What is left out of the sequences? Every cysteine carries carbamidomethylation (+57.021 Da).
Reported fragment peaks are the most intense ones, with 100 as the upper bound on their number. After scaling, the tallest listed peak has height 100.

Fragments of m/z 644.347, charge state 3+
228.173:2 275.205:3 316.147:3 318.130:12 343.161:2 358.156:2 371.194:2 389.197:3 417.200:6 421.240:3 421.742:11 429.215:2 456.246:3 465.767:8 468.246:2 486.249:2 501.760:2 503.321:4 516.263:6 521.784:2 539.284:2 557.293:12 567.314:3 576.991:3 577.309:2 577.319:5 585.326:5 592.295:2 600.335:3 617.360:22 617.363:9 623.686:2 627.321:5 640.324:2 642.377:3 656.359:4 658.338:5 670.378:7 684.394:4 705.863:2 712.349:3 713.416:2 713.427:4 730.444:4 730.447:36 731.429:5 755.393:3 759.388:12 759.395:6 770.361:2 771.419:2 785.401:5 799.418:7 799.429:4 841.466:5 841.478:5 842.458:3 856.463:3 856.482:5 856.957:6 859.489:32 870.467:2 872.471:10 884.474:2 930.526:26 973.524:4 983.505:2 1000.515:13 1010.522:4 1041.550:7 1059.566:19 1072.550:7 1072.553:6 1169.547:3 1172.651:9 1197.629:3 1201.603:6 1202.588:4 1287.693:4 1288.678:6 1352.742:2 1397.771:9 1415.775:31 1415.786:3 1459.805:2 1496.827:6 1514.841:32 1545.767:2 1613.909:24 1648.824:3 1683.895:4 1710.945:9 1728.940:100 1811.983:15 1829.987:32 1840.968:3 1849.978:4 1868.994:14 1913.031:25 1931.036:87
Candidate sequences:
1) TTDVVKDIEAELNDLKK [99%]
Modifications: none
Intensity explained: 66%
From protein: YtxH domain-containing protein (D1631_10565, A0A3M7TJH8)
Residues: 100-116
Order not shown by the fragments: K6-D7, D14-L15
Assigned peaks: 275.205: y(2), 503.321: y(4), 617.363: y(5), 730.447: y(6), 859.489: y(7), 930.526: y(8), 465.767: y(8)^2+, 1059.566: y(9), 1172.651: y(10), 1415.775: y(12), 1514.841: y(13), 1613.909: y(14), 1728.940: y(15), 1829.987: y(16), 318.130: b(3), 417.200: b(4), 516.263: b(5), 759.388: b(7), 872.471: b(8), 1072.553: b(10), 1201.603: b(11), 600.335: y(5)-NH3, 713.416: y(6)-NH3, 841.478: y(7)-H2O, 842.458: y(7)-NH3, 421.240: y(7)-H2O^2+, 1041.550: y(9)-H2O, 1397.771: y(12)-H2O, 1496.827: y(13)-H2O, 856.463: y(15)-NH3^2+, 1811.983: y(16)-H2O, 371.194: b(7)-H2O^2+, 983.505: b(9)-H2O, 592.295: b(11)-H2O^2+, 705.863: b(13)-H2O^2+, 1931.036: p, 343.161: int LND, 456.246: int LNDL

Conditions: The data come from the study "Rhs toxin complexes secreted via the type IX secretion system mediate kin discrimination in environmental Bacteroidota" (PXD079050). Sampled organism(s): Chryseobacterium nematophagum. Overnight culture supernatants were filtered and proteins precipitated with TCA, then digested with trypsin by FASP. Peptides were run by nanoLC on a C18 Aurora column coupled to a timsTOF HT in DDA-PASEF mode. The sample: material: culture supernatant (secreted proteins); time: overnight culture; extract: TCA precipitation. The protease used was trypsin. The measurements were made on timsTOF HT.